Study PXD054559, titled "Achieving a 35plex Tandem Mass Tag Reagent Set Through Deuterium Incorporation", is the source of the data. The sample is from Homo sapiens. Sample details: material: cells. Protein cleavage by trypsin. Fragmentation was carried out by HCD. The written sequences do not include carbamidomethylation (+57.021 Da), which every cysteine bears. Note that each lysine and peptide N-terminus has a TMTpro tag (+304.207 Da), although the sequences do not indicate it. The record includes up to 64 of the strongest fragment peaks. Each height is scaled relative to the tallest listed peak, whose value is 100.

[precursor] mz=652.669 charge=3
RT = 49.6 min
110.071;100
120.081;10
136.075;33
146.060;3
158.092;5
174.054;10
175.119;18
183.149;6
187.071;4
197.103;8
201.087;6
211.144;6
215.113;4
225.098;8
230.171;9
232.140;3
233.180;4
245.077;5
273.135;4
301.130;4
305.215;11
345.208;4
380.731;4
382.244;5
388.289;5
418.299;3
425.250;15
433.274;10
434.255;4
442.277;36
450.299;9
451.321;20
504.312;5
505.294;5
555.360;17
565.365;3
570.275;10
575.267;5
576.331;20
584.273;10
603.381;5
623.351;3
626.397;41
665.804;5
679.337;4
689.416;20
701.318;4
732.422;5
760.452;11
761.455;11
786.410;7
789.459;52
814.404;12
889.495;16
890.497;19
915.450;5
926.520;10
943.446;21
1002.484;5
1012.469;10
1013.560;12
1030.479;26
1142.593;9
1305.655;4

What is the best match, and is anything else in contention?
1. QW(diox)YESHYALPLGR: highly likely

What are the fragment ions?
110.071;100 [imm(H)]
120.081;10 [unassigned]
136.075;33 [imm(Y)]
146.060;3 [unassigned]
158.092;5 [y1-NH3]
174.054;10 [unassigned]
175.119;18 [y1]
183.149;6 [int LP-CO]
187.071;4 [unassigned]
197.103;8 [int SH-CO]
201.087;6 [unassigned]
211.144;6 [int LP]
215.113;4 [y2-NH3]
225.098;8 [int SH]
230.171;9 [unassigned]
232.140;3 [y2]
233.180;4 [unassigned]
245.077;5 [unassigned]
273.135;4 [int HY-CO]
301.130;4 [int HY]
305.215;11 [cleaved tag]
345.208;4 [unassigned]
380.731;4 [unassigned]
382.244;5 [unassigned]
388.289;5 [unassigned]
418.299;3 [unassigned]
425.250;15 [y4-NH3]
433.274;10 [b1]
434.255;4 [unassigned]
442.277;36 [y4]
450.299;9 [unassigned]
451.321;20 [unassigned]
504.312;5 [unassigned]
505.294;5 [unassigned]
555.360;17 [y5]
565.365;3 [unassigned]
570.275;10 [unassigned]
575.267;5 [b6-H2O++]
576.331;20 [unassigned]
584.273;10 [b6++]
603.381;5 [unassigned]
623.351;3 [a2]
626.397;41 [y6]
665.804;5 [b7++]
679.337;4 [unassigned]
689.416;20 [unassigned]
701.318;4 [b8++]
732.422;5 [unassigned]
760.452;11 [unassigned]
761.455;11 [unassigned]
786.410;7 [a3]
789.459;52 [y7]
814.404;12 [b3]
889.495;16 [unassigned]
890.497;19 [unassigned]
915.450;5 [a4]
926.520;10 [y8]
943.446;21 [b4]
1002.484;5 [a5]
1012.469;10 [b5-H2O]
1013.560;12 [y9]
1030.479;26 [b5]
1142.593;9 [y10]
1305.655;4 [y11]

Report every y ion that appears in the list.
y1, y2, y4, y5, y6, y7, y8, y9, y10 and y11.

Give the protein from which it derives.
Small ribosomal subunit protein eS8 (RPS8, P62241), residues 111 to 123.

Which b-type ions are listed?
b1, b3, b4, b5, b6, b7 and b8.